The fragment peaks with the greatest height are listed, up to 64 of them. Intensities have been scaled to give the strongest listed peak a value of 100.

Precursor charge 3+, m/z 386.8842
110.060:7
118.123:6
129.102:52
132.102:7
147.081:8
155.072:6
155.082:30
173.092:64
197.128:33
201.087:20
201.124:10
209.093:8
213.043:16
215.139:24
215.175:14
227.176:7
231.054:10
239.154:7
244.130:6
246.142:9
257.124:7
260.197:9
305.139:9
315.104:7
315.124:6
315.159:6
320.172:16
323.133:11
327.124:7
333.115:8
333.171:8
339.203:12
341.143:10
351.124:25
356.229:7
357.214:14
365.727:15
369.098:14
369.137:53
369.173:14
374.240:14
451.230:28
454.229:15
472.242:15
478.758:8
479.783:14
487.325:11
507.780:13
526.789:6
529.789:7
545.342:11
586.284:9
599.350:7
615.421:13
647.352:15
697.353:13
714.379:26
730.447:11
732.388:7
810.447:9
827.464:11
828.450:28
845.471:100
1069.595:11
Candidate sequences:
- AEIDDKLNKI, 0.99
Elemental formula: C50H87N13O18
Share of listed intensity explained: 36%
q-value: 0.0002
Taxon: Homo sapiens
Observed mass: 1157.631 Da
Order taken from the database: A1-E2
Fragment annotation:
110.060:7 "n/a"
118.123:6 "n/a"
129.102:52 "n/a"
132.102:7 "y1"
147.081:8 "n/a"
155.072:6 "n/a"
155.082:30 "n/a"
173.092:64 "a2"
197.128:33 "n/a"
201.087:20 "b2"
201.124:10 "n/a"
209.093:8 "n/a"
213.043:16 "n/a"
215.139:24 "n/a"
215.175:14 "n/a"
227.176:7 "n/a"
231.054:10 "n/a"
239.154:7 "n/a"
244.130:6 "n/a"
246.142:9 "n/a"
257.124:7 "n/a"
260.197:9 "y2"
305.139:9 "n/a"
315.104:7 "n/a"
315.124:6 "n/a"
315.159:6 "n/a"
320.172:16 "n/a"
323.133:11 "n/a"
327.124:7 "n/a"
333.115:8 "n/a"
333.171:8 "n/a"
339.203:12 "n/a"
341.143:10 "n/a"
351.124:25 "n/a"
356.229:7 "y3-H2O"
357.214:14 "y3-NH3"
365.727:15 "y6++"
369.098:14 "n/a"
369.137:53 "n/a"
369.173:14 "n/a"
374.240:14 "y3"
451.230:28 "n/a"
454.229:15 "n/a"
472.242:15 "int. IDDK"
478.758:8 "n/a"
479.783:14 "y8++"
487.325:11 "y4"
507.780:13 "n/a"
526.789:6 "n/a"
529.789:7 "n/a"
545.342:11 "n/a"
586.284:9 "n/a"
599.350:7 "n/a"
615.421:13 "y5"
647.352:15 "n/a"
697.353:13 "n/a"
714.379:26 "n/a"
730.447:11 "y6"
732.388:7 "n/a"
810.447:9 "n/a"
827.464:11 "y7-H2O"
828.450:28 "y7-NH3"
845.471:100 "y7"
1069.595:11 "y9-H2O"

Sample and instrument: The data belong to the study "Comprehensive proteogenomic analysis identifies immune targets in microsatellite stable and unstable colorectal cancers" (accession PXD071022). Sample: Homo sapiens. The spectra come from peptides that were not subjected to protease digestion. Acquisition was done on Orbitrap Ascend.